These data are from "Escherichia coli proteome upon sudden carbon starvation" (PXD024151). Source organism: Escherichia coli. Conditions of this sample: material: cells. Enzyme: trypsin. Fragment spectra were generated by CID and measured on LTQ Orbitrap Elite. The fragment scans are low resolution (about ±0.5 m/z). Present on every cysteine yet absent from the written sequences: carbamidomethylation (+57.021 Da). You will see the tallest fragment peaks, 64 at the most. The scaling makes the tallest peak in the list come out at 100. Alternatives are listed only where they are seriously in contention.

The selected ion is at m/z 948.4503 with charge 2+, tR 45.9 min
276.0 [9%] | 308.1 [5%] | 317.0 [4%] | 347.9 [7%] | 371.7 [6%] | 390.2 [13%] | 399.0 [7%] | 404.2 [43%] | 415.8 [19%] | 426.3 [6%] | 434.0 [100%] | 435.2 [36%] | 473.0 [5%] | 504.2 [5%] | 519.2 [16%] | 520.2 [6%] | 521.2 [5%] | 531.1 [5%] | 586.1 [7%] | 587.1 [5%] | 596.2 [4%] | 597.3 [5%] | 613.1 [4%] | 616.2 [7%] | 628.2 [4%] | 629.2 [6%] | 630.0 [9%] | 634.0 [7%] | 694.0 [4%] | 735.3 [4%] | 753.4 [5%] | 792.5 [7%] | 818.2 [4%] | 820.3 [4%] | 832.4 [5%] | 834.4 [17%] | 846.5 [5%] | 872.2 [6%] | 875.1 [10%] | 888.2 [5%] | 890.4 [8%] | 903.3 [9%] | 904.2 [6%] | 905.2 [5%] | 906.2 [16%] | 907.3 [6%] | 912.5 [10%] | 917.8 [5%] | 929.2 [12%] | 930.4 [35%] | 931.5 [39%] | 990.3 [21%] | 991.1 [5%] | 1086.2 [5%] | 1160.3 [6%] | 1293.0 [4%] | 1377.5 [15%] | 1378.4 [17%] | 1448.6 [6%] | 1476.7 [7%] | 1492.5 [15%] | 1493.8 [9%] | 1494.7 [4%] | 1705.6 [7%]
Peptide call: TFAANTIRDNGTDDQTR
How sure: 0.99
PTMs: none | Molecular formula: C76H122N26O31 | Matched intensity: 28% | Cleavages seen: 9 of 16 | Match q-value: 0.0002 | Organism: Escherichia coli
Peak labels: 276.0 [y2]; 404.2 [y3]; 519.2 [y4]; 634.0 [y5]; 735.3 [y6]; 792.5 [y7]; 906.2 [y8]; 753.4 [y13 2+]; 875.1 [b8]; 990.3 [b9]; 1377.5 [b13]; 1492.5 [b14]; 616.2 [y5-H2O]; 888.2 [y8-H2O]; 1160.3 [y10-NH3]; 520.2 [y4 isotope]; 907.3 [y8 isotope]